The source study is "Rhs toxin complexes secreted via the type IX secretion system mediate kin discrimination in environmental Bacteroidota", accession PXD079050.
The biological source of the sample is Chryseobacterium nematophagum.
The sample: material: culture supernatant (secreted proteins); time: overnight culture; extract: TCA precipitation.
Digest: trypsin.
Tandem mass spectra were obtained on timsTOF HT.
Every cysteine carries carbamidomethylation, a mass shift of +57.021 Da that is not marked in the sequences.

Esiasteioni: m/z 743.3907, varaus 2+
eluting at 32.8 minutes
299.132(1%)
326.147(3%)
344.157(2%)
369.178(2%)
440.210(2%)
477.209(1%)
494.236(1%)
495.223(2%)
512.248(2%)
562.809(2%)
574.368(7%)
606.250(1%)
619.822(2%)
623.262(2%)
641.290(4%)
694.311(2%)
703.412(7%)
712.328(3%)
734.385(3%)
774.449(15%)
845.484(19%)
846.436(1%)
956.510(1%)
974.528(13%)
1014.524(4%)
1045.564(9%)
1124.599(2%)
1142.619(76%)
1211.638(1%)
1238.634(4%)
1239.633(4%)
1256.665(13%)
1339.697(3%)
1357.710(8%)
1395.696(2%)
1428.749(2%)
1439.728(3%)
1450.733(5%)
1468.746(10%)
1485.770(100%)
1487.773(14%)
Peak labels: 1485.770: precursor | 1142.619: y11 | 845.484: y8 | 774.449: y7 | 974.528: y9 | 1256.665: y12 | 1045.564: y10 | 1357.710: y13 | 574.368: y5 | 703.412: y6 | 1239.633: y12-NH3 | 641.290: b7 | 326.147: b4-H2O | 734.385: precursor-H2O++ | 1339.697: y13-H2O | 712.328: b8 | 1124.599: y11-H2O | 512.248: b6 | 495.223: b6-NH3 | 344.157: b4 | 694.311: b8-H2O | 1428.749: y14 | 369.178: internal-PAEA | 562.809: y11-H2O++ | 956.510: y9-H2O | 494.236: b6-H2O
Top candidate: GATNPAEAAEGTIRK
ID confidence: very strong, 99%
PTMs: none; Elemental formula: C61H104N20O23; Theoretical neutral mass: 1484.7583 Da; Precursor mass error: +5.7 ppm; Backbone bonds with an ion: 10 of 14; Source protein: Nucleoside diphosphate kinase (ndk, A0A3M7TFE8); Taxon: Chryseobacterium nematophagum; Cleavage: one end was not made by the enzyme; Order not shown by the fragments: G11-K15